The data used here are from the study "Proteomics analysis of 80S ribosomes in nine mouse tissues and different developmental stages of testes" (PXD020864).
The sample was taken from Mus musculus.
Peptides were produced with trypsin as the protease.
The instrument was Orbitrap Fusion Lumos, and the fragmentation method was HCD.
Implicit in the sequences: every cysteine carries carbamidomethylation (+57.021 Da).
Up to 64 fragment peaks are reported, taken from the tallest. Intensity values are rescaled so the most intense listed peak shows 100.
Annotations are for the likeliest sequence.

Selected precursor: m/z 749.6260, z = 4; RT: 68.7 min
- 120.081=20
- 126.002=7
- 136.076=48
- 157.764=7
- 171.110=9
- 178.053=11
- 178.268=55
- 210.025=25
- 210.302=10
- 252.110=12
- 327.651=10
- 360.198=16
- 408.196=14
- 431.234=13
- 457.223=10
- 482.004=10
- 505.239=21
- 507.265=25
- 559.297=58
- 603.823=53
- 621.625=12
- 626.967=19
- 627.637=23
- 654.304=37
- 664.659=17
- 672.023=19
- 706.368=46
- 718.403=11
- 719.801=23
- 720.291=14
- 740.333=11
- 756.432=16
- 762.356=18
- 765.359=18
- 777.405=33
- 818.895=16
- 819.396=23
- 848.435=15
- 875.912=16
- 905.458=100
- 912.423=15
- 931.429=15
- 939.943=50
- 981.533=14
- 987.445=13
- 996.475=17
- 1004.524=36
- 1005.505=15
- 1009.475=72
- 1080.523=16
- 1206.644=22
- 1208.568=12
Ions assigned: y10 (905.458); y6 (559.297); b17²⁺ (939.943); y7 (706.368); b6 (654.304); y11 (1004.524); y8 (777.405); b5 (507.265); b15²⁺ isotope (819.396); Imm-F (120.081); b17³⁺ (626.967); b14²⁺ (762.356); b18³⁺ (664.659); b18²⁺ (996.475); b15²⁺ (818.895); b16²⁺ (875.912); y3 (360.198); b17-NH3²⁺ (931.429); y9 (848.435); b4 (408.196); y4 (431.234); b2 (252.110); b6²⁺ (327.651)
Plausible peptides:
* NHGVVM(ox)PDANKENTLNQLVGAAFGAAGQR, 99%
PTMs: oxidation on M6
Chemical formula: C126H203N41O42S
Error: +0.6 ppm
Share of listed intensity explained: 51%
From protein: Methylmalonate-semialdehyde/malonate-semialdehyde dehydrogenase [acylating], mitochondrial (Aldh6a1, Q9EQ20)
Organism: Mus musculus
Measured neutral mass: 2994.475 Da
Stretches of unproven order: N1-H2, G3-V4, P7-T14, G24-A25, G27-R29